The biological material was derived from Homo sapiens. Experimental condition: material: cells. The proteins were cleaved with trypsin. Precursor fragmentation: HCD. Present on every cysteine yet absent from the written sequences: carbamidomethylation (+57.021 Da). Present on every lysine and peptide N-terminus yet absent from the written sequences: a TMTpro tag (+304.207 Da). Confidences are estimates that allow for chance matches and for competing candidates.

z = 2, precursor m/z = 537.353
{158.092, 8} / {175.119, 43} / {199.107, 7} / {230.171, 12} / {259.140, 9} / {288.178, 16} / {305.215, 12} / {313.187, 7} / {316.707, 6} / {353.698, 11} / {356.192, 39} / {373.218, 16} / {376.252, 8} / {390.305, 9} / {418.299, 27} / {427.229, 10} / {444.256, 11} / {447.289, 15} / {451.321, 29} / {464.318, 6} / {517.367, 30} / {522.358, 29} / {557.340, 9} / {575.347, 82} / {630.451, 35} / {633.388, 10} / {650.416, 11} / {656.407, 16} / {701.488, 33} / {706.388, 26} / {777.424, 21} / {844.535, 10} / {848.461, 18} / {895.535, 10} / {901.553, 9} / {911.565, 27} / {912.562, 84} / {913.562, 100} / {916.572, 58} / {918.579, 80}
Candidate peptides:
#1 IVLATPR (80%)
#2 IVLAPTR (15%)
#3 LVLPATR (5%)
Fragment ions, taking the likeliest candidate: y1-NH3 (158.092); y1 (175.119); intact tag (305.215); y3-NH3 (356.192); y3 (373.218); a1 (390.305); b1 (418.299); y4-NH3 (427.229); y4 (444.256); b2 (517.367); y5 (557.340); b3 (630.451); y6 (656.407); b4 (701.488)